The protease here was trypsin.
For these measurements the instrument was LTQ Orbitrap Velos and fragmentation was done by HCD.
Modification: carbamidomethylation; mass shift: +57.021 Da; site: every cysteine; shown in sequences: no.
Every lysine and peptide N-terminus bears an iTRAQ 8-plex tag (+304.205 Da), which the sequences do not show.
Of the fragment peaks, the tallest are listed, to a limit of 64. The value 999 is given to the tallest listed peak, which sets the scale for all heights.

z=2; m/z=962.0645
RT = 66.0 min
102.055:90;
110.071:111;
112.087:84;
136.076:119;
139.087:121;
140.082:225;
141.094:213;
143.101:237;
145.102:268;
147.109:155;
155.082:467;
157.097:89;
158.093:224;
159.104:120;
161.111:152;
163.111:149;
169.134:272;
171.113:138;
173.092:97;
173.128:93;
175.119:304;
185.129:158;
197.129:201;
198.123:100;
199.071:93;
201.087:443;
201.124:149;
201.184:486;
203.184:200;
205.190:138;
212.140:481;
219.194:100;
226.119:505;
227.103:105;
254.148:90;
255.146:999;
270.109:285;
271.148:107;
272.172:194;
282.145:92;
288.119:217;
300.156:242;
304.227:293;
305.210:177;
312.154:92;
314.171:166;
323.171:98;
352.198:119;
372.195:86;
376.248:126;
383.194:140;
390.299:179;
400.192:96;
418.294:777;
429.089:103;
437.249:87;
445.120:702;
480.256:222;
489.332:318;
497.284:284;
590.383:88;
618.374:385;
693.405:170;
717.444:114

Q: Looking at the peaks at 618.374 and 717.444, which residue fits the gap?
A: The residue mass of valine (V) is 99.068, which matches the gap of 99.070.

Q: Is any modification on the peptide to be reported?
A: No, none to report.

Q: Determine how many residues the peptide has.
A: 16 amino acid residues.

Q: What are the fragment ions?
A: y2-17 = 255.146, b1 = 418.294, internal PGA = 226.119, b3 = 618.374, b2 = 489.332, y1 = 175.119, internal AES-18 = 270.109, y5 = 497.284, internal AEV = 300.156, y1-17 = 158.093, y5-17 = 480.256, internal AES = 288.119, y2 = 272.172, a1 = 390.299, cleaved tag = 305.210, y7 = 693.405, b4 = 717.444, internal PGAP = 323.171, internal AEV-18 = 282.145, E immonium = 102.055, internal VPG = 254.148, a3 = 590.383, R-17 immonium = 112.087

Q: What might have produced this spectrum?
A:
  LAEVAESLIPVPGAPR 99%

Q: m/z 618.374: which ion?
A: m/z 618.374 is due to b3, that is, the first 3 residues (LAE), charge 1+.

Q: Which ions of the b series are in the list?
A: b1, b2, b3 and b4.

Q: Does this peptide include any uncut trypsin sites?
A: The peptide contains none.